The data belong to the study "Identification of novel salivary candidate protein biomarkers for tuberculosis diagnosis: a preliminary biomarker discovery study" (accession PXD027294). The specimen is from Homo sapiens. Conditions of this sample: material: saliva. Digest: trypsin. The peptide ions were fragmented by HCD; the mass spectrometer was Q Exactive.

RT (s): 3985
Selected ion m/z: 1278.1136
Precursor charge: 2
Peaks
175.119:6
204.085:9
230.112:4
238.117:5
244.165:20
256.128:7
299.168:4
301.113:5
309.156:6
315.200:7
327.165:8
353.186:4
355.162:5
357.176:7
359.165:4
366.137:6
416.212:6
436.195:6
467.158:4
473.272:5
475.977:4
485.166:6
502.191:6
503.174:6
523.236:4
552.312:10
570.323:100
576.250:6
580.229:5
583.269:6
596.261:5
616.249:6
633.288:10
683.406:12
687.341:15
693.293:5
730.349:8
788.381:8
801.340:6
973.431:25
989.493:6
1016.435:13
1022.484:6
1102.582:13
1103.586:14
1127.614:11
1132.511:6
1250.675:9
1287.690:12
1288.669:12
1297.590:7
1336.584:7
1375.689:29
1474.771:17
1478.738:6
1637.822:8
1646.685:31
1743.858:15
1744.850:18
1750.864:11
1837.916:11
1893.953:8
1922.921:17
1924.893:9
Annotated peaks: internal GTA = 230.112, internal PGT-H2O = 238.117, y2 = 244.165, internal PGT = 256.128, b4-H2O = 301.113, y3 = 315.200, internal PGTA = 327.165, y5 = 473.272, b6-H2O = 502.191, b6-NH3 = 503.174, y6-H2O = 552.312, y6 = 570.323, b7-NH3 = 616.249, b7 = 633.288, y7 = 683.406, y10 = 1102.582, y10 iso1 = 1103.586, y11 = 1288.669, y12 = 1375.689, y13 = 1474.771, y14 = 1637.822, y17 = 1922.921
Best candidate: SGSSSNIGNNYVSWYQQLPGTAPK, probability 90%
Precursor error: +1.5 ppm; Cleavages seen: 11 of 23; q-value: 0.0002; Protein match: Immunoglobulin lambda variable 1-51 (IGLV1-51, P01701); Residues: 42-65; Precursor neutral mass: 2554.213 Da; Peptide ends: one end was not made by the enzyme; Order not shown by the fragments: S1-I7, G8-N10, Y15-Q17, G20-T21, P23-K24